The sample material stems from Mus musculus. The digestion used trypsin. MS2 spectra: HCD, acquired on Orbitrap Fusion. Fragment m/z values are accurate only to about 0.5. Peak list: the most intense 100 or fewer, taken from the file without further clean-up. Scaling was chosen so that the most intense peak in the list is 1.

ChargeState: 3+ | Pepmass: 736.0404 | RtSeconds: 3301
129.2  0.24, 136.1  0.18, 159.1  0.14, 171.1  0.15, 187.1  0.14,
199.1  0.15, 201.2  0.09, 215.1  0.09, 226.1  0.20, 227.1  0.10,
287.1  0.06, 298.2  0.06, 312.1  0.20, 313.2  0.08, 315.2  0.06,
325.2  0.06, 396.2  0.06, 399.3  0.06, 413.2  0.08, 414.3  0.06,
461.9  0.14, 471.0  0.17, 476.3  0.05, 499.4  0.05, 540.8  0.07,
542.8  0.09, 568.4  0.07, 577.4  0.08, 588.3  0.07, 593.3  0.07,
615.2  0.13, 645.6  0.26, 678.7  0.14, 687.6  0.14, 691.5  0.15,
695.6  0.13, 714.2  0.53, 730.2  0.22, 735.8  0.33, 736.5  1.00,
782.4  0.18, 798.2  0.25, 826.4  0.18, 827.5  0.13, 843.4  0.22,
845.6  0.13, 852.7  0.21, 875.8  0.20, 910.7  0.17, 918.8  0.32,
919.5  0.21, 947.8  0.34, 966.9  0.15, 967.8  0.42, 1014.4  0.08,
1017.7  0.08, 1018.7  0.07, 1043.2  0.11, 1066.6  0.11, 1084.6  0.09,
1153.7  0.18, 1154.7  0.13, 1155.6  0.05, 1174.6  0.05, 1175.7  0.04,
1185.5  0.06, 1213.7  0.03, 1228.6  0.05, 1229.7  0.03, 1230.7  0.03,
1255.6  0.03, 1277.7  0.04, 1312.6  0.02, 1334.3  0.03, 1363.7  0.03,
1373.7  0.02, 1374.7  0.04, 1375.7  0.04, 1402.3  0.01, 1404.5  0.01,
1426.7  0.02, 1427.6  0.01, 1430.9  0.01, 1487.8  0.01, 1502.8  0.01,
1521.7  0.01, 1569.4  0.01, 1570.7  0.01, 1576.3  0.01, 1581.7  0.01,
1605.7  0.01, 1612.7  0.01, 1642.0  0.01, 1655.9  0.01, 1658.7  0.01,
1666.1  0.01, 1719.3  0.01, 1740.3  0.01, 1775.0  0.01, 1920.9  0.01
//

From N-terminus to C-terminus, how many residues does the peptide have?
Peptide length = 19 residues.

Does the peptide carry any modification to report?
No.

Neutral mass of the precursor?
2205.099 Da, obtained as 3 × (m/z − 1.00728).

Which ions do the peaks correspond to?
691.5 [y6]; 476.3 [y8^2+]; 1066.6 [y9]; 1153.7 [y10]; 577.4 [y10^2+]; 1363.7 [y12]; 782.4 [y14^2+]; 413.2 [b3]; 714.2 [b6]; 843.4 [b7]; 471.0 [b8^2+]; 1255.6 [b11]; 966.9 [b17^2+]; 129.2 [y1-18]; 568.4 [y10-18^2+]; 396.2 [b3-17]; 826.4 [b7-17]; 687.6 [b18^3+ or y18-18^3+]; 730.2 [precursor-18^3+]; 1154.7 [y10 iso1]

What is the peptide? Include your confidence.
- QFHETAEPISDFLSVTEKK 98%

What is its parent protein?
Microtubule-actin cross-linking factor 1, isoforms 6/7 (Macf1, Q69ZZ9), residues 1270 to 1288.

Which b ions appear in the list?
b3, b6, b7, b8, b11 and b17.

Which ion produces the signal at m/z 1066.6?
m/z 1066.6 = y9; the last 9 residues (DFLSVTEKK), charge 1+.

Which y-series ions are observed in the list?
y6, y8, y9, y10, y12 and y14.